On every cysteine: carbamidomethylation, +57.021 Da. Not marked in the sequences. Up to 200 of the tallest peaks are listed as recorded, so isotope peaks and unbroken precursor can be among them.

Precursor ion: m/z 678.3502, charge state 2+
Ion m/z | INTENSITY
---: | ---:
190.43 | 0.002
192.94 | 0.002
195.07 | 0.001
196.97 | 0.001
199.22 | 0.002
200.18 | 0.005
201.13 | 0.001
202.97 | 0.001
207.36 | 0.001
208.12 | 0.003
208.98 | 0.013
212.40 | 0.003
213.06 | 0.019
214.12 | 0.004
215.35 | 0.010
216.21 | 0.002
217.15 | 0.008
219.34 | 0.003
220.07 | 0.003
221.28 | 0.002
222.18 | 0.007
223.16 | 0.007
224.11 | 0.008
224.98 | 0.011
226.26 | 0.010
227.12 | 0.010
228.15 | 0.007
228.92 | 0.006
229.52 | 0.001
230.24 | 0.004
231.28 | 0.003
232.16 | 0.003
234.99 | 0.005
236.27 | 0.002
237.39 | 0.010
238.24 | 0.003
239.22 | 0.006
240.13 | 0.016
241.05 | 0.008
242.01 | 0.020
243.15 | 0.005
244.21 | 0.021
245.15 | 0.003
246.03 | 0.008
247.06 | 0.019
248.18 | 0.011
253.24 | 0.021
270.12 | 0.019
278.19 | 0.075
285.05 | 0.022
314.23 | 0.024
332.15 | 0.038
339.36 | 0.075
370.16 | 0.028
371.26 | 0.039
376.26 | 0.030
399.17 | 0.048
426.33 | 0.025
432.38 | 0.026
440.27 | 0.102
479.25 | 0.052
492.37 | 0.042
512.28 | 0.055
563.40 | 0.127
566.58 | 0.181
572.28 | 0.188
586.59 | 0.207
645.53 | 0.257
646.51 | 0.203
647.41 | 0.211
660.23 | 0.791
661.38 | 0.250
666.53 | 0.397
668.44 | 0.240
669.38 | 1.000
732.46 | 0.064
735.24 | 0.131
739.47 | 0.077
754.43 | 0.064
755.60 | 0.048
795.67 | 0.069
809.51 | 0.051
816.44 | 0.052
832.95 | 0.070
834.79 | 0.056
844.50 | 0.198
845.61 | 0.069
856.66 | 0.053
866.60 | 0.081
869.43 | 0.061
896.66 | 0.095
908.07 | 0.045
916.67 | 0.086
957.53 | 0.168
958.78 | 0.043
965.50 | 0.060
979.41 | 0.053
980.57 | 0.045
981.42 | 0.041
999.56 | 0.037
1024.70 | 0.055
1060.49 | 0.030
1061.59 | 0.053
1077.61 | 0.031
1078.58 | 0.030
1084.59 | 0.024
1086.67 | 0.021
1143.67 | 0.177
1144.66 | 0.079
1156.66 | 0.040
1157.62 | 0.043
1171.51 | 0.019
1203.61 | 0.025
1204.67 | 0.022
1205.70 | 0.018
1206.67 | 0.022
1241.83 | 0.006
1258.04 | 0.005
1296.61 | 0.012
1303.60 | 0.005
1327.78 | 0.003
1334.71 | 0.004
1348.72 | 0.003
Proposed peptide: LVGEIM[Oxidation]QETGTR[Label:13C(6)] 99%
Mods: oxidation on M6 and a heavy SILAC label on R12
Formula: C49[13C]6H96N16O21S
Theoretical neutral mass: 1354.6858 Da
Mass error: +0.0 ppm
Explained intensity: 32%
Bonds covered: 6 of 11
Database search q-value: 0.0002
Protein's organism: Homo sapiens
Measured neutral mass: 1354.686 Da
Identified fragments: 339.36 -> y(3) | 371.26 -> a(4) | 440.27 -> y(4) | 512.28 -> b(5) | 563.40 -> y(10)-H2O²⁺ | 572.28 -> y(10)²⁺ | 669.38 -> parent-H2O²⁺ | 844.50 -> y(7) | 845.61 -> y(7) 13C | 916.67 -> b(8) | 957.53 -> y(8) | 999.56 -> b(9)-H2O | 1086.67 -> y(9) | 1143.67 -> y(10) | 1144.66 -> y(10) 13C | 1157.62 -> b(11)-H2O

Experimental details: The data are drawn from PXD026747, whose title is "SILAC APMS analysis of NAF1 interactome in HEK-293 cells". Organism of origin: Homo sapiens. The sample: strain: Flp-In T-REx 293; material: cells; time: 3 h induction. Enzyme used for proteolysis: trypsin. For these measurements the instrument was LTQ Orbitrap Elite. The fragment scans are low resolution (about ±0.5 m/z).